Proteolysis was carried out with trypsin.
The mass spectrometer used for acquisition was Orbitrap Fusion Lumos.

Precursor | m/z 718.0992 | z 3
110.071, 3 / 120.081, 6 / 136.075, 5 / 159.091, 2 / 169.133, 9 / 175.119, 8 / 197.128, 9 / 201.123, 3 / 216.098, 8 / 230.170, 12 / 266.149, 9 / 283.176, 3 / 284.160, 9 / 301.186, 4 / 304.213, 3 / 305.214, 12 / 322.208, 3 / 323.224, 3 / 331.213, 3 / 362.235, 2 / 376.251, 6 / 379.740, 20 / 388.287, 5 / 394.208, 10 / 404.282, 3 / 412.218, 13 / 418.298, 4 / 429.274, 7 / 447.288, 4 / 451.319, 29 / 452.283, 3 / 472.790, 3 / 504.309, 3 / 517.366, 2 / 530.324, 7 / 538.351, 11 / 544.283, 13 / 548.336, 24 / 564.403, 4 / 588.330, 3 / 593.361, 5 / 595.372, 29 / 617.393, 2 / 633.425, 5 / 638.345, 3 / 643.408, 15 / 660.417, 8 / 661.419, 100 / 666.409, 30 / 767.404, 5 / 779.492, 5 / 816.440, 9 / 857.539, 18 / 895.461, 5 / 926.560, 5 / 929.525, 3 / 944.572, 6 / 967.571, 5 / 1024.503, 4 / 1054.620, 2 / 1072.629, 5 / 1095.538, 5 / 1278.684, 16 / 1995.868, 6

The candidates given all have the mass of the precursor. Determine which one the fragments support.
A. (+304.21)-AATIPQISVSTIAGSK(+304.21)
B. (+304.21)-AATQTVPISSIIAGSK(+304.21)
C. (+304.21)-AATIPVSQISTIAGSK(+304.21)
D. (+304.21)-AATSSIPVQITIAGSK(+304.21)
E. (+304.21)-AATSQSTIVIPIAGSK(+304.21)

C, that is, (+304.21)-AATIPVSQISTIAGSK(+304.21). Totals of matched b and y ions: 10 for A, 8 for B, 13 for C, 8 for D and 8 for E.

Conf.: confident
Fragment ions: 451.319: y1, 538.351: y2, 595.372: y3, 666.409: y4, 779.492: y5, 967.571: y7, 376.251: b1, 447.288: b2, 548.336: b3, 661.419: b4, 857.539: b6, 944.572: b7, 1072.629: b8, 429.274: b2-18, 530.324: b3-18, 643.408: b4-18, 926.560: b7-18, 1054.620: b8-18, 633.425: a4, 169.133: internal-PV-28, 197.128: internal-PV, 201.123: internal-IS, 216.098: internal-SQ, 266.149: internal-PVS-18, 284.160: internal-PVS, 412.218: internal-PVSQ, 305.214: tag ion
Another precursor seems to contribute: (+304.21)-GPEEVLQAEQGYLASTR, 3+, precursor 718.04. Ions: 175.119: y1, 588.330: b3, 767.404: y7, 816.440: b5, 895.461: y8, 929.525: b6, 1024.503: y9, 1095.538: y10